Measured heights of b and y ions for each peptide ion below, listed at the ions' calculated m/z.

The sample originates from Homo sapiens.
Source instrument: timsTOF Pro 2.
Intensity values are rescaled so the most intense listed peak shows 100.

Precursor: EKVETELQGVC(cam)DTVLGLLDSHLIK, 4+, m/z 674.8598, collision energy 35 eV
260.197	36	y2
357.213	28	b3
373.281	22	y3
413.245	44	y7++
469.787	16	y8++
486.256	29	b4
498.298	28	y9++
510.340	60	y4
554.840	33	y10++
587.304	28	b5
597.372	22	y5
694.822	18	b12++
712.399	40	y6
712.411	53	y13++
716.346	44	b6
745.346	24	b13++
792.427	100	y14++
794.880	36	b14++
825.483	42	y7
829.430	74	b7
870.472	45	y16++
934.501	17	y17++
938.567	23	y8
957.489	13	b8
995.588	59	y9
1014.510	19	b9
1108.672	28	y10
1113.579	24	b10
1207.741	7	y11
1273.609	22	b11
1308.789	38	y12

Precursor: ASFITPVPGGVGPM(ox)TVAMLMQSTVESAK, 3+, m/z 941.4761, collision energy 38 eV
305.182	69	y3
434.225	53	y4
490.740	100	y9++
520.277	60	b5
716.398	48	b7
849.431	37	y8
870.472	38	b9
980.472	55	y9
1026.562	69	b11
1054.015	65	y21++
1152.076	71	y23++
1202.600	71	y24++

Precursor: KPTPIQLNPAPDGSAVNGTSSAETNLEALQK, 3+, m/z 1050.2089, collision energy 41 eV
164.105	8	b3++
388.255	76	y3
459.293	74	y4
636.851	62	b12++
701.419	49	y6
744.396	54	b15++
778.482	32	b7
793.930	96	b16++
850.952	62	b17++
892.525	91	b8
929.987	75	b19++
973.503	83	b20++
1045.006	55	y21++
1045.552	100	y9
1052.537	88	b22++
1060.615	68	b10
1116.589	72	y10
1203.622	9	y11
1391.701	8	y13
1437.728	75	b29++
1562.766	30	y15

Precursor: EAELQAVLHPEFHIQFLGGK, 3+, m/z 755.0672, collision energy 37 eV
204.134	8	y2
261.156	10	y3
261.158	8	y5++
330.130	11	b3
374.240	31	y4
443.214	26	b4
521.308	16	y5
523.793	13	y9++
571.272	13	b5
636.840	100	y11++
642.309	12	b6
649.367	18	y6
705.370	37	y12++
741.378	10	b7
751.375	22	b13++
761.912	52	y13++
762.451	14	y7
807.917	12	b14++
811.446	55	y14++
846.965	82	y15++
854.462	19	b8
871.947	24	b15++
899.510	16	y8
910.994	32	y16++
945.481	8	b16++
967.536	16	y17++
991.521	8	b9
1032.057	23	y18++
1046.578	21	y9
1059.044	15	b19++
1067.576	17	y19++
1175.621	14	y10
1217.616	6	b11
1272.674	13	y11
1409.732	6	y12
1522.817	3	y13

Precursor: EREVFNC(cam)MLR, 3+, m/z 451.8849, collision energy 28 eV
288.203	33	y2
388.190	59	b6++
415.194	67	b3
514.262	100	b4
579.274	67	y4
693.317	34	y5
775.373	14	b6

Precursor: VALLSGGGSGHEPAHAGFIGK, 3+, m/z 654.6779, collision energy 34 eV
284.197	17	b3
317.218	8	y3
397.281	19	b4
400.724	23	y8++
449.251	19	y9++
484.313	12	b5
513.772	15	y10++
521.308	11	y5
541.334	14	b6
582.301	20	y11++
592.345	12	y6
598.356	6	b7
610.812	20	y12++
654.328	13	y13++
682.839	11	y14++
685.844	14	b15++
711.350	12	y15++
729.404	17	y7
739.860	45	y16++
749.873	14	b17++
783.376	100	y17++
800.441	4	y8
823.408	2	b18++
839.918	37	y18++
896.460	49	y19++
897.494	13	y9
931.979	25	y20++
1026.537	8	y10
1163.596	10	y11
1220.617	10	y12

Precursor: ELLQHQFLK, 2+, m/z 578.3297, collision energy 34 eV
260.197	22	y2
356.218	49	b3
407.265	63	y3
535.324	78	y4
621.336	77	b5
672.383	71	y5
749.394	95	b6
800.441	27	y6
896.462	52	b7
913.525	100	y7
1009.547	31	b8
1026.609	31	y8

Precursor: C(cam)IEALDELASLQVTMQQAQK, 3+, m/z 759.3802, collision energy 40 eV
346.208	57	y3
403.165	67	b3
474.202	37	b4
474.267	36	y4
587.286	51	b5
602.326	36	y5
702.313	37	b6
733.366	38	y6
831.355	84	b7
834.414	100	y7
933.482	95	y8
944.439	33	b8
1015.477	28	b9
1061.541	49	y9
1102.509	22	b10
1261.657	37	y11

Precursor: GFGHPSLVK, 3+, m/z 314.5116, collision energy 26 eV
246.181	87	y2
359.265	100	y3
369.219	75	y7++
446.297	40	y4
496.230	56	b5
543.350	44	y5

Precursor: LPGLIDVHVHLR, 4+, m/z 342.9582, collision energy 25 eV
331.198	100	y5++
425.262	57	y3
524.330	51	y4
661.389	20	y5
760.458	62	y6
875.485	75	y7
988.569	64	y8